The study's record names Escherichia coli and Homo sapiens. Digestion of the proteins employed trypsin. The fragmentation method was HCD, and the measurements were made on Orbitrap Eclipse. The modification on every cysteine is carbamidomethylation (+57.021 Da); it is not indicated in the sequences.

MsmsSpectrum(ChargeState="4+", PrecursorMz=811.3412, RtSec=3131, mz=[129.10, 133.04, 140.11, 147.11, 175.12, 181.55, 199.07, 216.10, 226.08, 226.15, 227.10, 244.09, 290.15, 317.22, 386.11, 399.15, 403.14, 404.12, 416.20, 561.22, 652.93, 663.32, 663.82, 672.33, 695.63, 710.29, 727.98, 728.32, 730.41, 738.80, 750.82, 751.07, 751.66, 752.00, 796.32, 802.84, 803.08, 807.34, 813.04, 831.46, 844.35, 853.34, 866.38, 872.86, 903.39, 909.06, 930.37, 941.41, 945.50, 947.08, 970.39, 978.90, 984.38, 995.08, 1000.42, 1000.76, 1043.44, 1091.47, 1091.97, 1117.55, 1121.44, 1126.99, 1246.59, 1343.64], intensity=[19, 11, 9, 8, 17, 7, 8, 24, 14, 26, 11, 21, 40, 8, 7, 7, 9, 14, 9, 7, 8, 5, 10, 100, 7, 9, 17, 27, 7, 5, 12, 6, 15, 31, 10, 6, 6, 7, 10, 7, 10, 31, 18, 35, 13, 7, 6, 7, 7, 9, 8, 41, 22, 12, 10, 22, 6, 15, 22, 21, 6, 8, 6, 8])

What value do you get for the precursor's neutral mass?
Take the m/z, subtract 1.00728, multiply what remains by 4, and you get 3241.336 Da.

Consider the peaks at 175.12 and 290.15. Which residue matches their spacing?
The residue matching the gap of 115.03 is aspartate (D), residue mass 115.03.

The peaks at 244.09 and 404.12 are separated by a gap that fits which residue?
The gap is 160.03, which matches cysteine (C) with carbamidomethylation, residue mass 160.03.

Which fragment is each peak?
978.90 -> y21++ | 290.15 -> y2 | 872.86 -> y19++ | 853.34 -> y8 | 752.00 -> y24+++ M+1 | 728.32 -> y23+++ M+1 | 226.15 -> PK internal | 216.10 -> a2 | 984.38 -> y9 | 1091.97 -> y23++ M+1 | 1000.76 -> y29+++ M+1 | 244.09 -> b2 | 866.38 -> y26+++ | 727.98 -> y23+++ | 175.12 -> y1 | 751.66 -> y24+++ | 1091.47 -> y23++ | 404.12 -> b3 | 226.08 -> b2-H2O | 903.39 -> b17-H2O++ | 133.04 -> Imm-C(cam) | 1000.42 -> y29+++ | 813.04 -> y25+++ | 796.32 -> y7 | 844.35 -> y18++ | 710.29 -> y14++ | 947.08 -> y28+++ | 416.20 -> CK(prop)A internal | 403.14 -> CNQ internal | 1126.99 -> y24++ | 652.93 -> y21+++ | 909.06 -> y27+++ | 386.11 -> b3-H2O | 561.22 -> y10++ | 695.63 -> y22+++ | 930.37 -> y20++ | 1121.44 -> y10 | 1043.44 -> y30+++ | 738.80 -> y15++

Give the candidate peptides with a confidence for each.
NECNQCK(prop)APKPDGPGGGPGGSHMGGNYGDDR (85%)

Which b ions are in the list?
b2 and b3.

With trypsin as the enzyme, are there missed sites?
Count: 0.